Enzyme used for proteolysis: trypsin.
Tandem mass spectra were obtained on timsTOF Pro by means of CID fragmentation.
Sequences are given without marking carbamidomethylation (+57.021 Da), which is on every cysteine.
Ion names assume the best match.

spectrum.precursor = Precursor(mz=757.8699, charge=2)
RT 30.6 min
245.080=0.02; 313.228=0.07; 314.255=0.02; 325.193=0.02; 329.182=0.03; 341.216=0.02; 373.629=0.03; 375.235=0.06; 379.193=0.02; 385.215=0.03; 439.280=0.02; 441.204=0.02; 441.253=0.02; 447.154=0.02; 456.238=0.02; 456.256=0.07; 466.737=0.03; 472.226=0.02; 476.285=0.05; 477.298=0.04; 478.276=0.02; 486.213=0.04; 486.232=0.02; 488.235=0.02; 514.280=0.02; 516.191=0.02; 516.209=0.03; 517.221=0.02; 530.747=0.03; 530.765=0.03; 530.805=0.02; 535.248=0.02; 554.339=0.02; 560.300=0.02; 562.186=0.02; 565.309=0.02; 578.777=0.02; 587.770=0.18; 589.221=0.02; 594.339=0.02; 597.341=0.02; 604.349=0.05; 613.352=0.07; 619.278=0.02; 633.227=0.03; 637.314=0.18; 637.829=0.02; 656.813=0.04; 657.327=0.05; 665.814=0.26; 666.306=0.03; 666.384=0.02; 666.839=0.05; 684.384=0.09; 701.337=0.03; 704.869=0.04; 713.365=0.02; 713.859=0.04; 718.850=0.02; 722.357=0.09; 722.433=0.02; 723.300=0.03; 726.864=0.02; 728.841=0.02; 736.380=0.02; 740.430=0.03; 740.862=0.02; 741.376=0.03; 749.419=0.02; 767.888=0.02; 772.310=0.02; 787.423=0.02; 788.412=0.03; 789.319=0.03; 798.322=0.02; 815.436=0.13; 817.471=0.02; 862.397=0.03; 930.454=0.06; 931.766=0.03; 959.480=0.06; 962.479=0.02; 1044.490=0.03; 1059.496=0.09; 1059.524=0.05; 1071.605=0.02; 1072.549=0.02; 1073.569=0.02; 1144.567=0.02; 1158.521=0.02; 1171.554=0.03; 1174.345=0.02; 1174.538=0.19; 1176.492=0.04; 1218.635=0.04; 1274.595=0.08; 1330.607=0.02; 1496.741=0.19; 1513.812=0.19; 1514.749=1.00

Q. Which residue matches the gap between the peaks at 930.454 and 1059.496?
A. A gap of 129.042 fits glutamate (E), residue mass 129.043.

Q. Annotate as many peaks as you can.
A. 665.814 is y12++ | 1174.538 is y10+ | 587.770 is y10++ | 815.436 is y7+ | 684.384 is y6+ | 1059.496 is y9+ | 722.357 is y13++ | 613.352 is y5+ | 313.228 is a4+ | 375.235 is y3+ | 930.454 is y8+ | 476.285 is y4+ | 656.813 is y12-H2O++ | 456.238 is b5+ | 341.216 is b4+ | 1330.607 is y12+ | 666.384 is y6-H2O+ | 447.154 is int. EDMA

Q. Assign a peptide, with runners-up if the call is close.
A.
  ALGVDEDMAHTSIR - confident, 99%

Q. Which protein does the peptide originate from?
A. Cysteine desulfurase, mitochondrial (NIFS1, O49543), residues 390 to 403; it is shared, with other genes numbering 2.

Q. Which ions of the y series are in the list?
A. y3, y4, y5, y6, y7, y8, y9, y10, y12 and y13.